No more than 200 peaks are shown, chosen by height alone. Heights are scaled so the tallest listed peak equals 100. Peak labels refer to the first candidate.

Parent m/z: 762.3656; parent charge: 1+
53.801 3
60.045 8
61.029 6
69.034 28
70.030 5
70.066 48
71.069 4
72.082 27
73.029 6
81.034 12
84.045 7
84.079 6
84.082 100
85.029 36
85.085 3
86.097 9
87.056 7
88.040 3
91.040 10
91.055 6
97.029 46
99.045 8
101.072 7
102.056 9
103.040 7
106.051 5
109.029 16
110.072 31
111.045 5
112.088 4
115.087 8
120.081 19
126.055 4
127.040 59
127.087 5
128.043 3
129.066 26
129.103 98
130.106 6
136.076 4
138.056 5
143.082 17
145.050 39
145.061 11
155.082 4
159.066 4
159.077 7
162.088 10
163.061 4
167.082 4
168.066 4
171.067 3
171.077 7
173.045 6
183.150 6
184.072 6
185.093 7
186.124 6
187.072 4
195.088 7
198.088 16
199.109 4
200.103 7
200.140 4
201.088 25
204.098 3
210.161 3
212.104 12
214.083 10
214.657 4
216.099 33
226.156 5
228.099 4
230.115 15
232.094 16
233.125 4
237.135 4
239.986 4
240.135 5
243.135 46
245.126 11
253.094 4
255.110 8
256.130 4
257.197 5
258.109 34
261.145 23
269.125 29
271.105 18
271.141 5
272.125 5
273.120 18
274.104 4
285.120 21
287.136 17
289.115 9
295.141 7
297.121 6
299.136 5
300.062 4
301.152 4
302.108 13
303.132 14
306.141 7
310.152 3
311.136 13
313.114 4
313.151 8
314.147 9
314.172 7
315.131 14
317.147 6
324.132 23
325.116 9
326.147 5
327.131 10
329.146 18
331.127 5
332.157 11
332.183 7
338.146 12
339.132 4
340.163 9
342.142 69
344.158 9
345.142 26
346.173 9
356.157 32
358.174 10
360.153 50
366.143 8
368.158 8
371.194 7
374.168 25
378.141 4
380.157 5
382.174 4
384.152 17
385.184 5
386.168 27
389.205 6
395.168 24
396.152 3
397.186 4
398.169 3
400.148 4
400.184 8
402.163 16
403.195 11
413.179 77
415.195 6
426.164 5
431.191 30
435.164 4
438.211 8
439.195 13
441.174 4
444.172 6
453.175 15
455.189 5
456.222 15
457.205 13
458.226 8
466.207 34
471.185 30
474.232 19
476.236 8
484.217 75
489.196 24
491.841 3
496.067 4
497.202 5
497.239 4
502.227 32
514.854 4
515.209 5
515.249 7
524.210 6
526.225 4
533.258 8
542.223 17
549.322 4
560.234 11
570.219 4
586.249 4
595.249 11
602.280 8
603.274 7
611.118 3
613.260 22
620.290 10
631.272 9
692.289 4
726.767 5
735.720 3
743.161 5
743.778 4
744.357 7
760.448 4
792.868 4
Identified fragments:
261.15: y2
332.18: y3
389.21: y4
476.24: y5
533.26: y6
620.29: y7
143.08: b2
230.12: b3
287.14: b4
374.17: b5
431.19: b6
502.23: b7
631.27: b8
243.14: y2-H2O
314.17: y3-H2O
371.19: y4-H2O
458.23: y5-H2O
515.25: y6-H2O
602.28: y7-H2O
269.13: b4-H2O
356.16: b5-H2O
413.18: b6-H2O
484.22: b7-H2O
613.26: b8-H2O
115.09: a2
346.17: a5
403.20: a6
474.23: a7
603.27: a8
744.36: prec-H2O
198.09: int(ASG-H2O)
214.08: int(SGS-H2O)
216.10: int(ASG)
232.09: int(SGS)
258.11: int(GAE)
273.12: int(GSGA)
289.12: int(SGSG)
303.13: int(ASGS)
345.14: int(SGAE)
60.05: imm S
84.05: imm E-H2O
86.10: imm L/I
102.06: imm E
First choice: AASGSGAEL
Assignment confidence: 99%
Modified residues: none | Monoisotopic mass: 761.3555 Da | Error: +3.6 ppm | Intensity explained: 31% | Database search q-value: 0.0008 | From protein: Protein FAM8A1 (FAM8A1, Q9UBU6) | Protein's organism: Homo sapiens | Neutral mass: 761.358 Da

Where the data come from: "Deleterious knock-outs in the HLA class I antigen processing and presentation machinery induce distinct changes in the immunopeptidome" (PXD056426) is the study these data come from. In terms of species, the sample is from Homo sapiens. Experimental condition: strain: HAP1; material: cultured cells; extract: HLA class I immunopeptides (W6/32 immunoprecipitation). Keep in mind that nobody digested this sample with a protease before measuring it. Fragmentation by HCD; spectra measured on Q Exactive HF.